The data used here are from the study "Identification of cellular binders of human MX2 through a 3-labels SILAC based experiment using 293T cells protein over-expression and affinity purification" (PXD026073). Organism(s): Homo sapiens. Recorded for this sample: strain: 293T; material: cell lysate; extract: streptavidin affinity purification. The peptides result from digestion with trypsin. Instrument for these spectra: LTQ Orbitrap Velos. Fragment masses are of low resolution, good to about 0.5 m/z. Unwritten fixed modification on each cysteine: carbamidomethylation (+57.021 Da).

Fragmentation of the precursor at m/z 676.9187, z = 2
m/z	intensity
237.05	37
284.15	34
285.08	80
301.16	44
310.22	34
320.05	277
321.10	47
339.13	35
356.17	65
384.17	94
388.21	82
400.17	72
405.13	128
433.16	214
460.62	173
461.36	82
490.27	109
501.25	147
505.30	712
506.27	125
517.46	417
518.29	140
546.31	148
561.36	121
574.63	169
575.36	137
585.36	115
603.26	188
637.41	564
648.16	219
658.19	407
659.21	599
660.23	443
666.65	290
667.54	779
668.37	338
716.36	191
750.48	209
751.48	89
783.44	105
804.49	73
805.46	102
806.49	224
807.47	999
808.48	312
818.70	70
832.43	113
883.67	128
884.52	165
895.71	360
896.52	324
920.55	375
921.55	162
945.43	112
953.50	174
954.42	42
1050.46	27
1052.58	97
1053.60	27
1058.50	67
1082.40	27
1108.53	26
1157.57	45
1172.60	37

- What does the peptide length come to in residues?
  12 residues in total.

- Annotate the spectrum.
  {"y4": 505.30, "y5 +K(+4)": 637.41, "y6 +I": 750.48, "y7 +G": 807.47, "y8 +L": 920.55, "y9²⁺ +I": 517.46, "b3 +GFD": 320.05, "b4 +I": 433.16, "b5 +L": 546.31, "b6 +G": 603.26, "b7 +I": 716.36, "b9 +K(+4)P": 945.43, "b11 +VQ": 1172.60, "a4": 405.13, "y10²⁺ or a6": 575.36, "prec-H2O²⁺": 667.54, "y4 iso1": 506.27, "y6 iso1": 751.48, "y7 iso1": 808.48, "y8 iso1": 921.55}

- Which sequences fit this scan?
  GFDILGIK(+4)PVQR(+6) [confident]

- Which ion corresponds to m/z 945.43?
  m/z: 945.43 | Ion: b9 | Description: the first 9 residues (GFDILGIKP), charge 1+